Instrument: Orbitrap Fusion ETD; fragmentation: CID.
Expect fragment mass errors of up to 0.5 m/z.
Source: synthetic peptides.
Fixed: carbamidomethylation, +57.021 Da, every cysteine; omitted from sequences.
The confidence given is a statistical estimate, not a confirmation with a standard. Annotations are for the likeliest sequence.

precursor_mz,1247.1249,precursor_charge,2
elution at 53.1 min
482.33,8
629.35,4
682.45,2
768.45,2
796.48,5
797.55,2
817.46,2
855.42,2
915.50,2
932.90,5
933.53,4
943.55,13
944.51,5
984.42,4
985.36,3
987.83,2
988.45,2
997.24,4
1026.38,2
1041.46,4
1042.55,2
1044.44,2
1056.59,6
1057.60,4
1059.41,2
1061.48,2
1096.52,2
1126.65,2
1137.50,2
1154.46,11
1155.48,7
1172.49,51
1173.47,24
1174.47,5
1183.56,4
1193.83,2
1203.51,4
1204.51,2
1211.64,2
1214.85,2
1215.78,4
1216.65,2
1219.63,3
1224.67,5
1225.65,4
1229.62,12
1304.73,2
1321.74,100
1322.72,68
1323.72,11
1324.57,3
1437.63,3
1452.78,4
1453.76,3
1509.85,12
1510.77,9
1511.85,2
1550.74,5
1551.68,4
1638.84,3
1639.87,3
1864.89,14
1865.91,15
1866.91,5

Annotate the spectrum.
482.33 -> y4, 682.45 -> y6 +SL, 796.48 -> y7 +N, 943.55 -> y8 +F, 1056.59 -> y9 +I, 1224.67 -> y11 +PA, 1321.74 -> y12 +P, 1452.78 -> y13 +M, 1509.85 -> y14 +G, 1638.84 -> y15 +E, 1864.89 -> y17 +PE, 932.90 -> y17 2+, 997.24 -> y18 2+ +Q, 1061.48 -> y19 2+ +E, 629.35 -> b5, 855.42 -> b7 +PE, 984.42 -> b8 +E, 1041.46 -> b9 +G, 1172.49 -> b10 +M, 1437.63 -> b13 +PPA, 1550.74 -> b14 +I, 1304.73 -> y12-NH3, 1154.46 -> b10-H2O, 797.55 -> y7 13C, 944.51 -> y8 13C, 985.36 -> b8 13C, 1042.55 -> b9 13C, 1057.60 -> y9 13C, 1173.47 -> b10 13C, 1225.65 -> y11 13C, 1322.72 -> y12 13C, 1453.76 -> y13 13C, 1510.77 -> y14 13C, 1551.68 -> b14 13C, 1639.87 -> y15 13C, 1865.91 -> y17 13C

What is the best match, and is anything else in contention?
IEEEQPEEGMPPAIFNSLPLPR 99%

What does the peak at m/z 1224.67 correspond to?
m/z 1224.67 is assigned as y11, that is, the last 11 residues (PAIFNSLPLPR), charge 1+.

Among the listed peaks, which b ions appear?
b5, b7, b8, b9, b10, b13 and b14.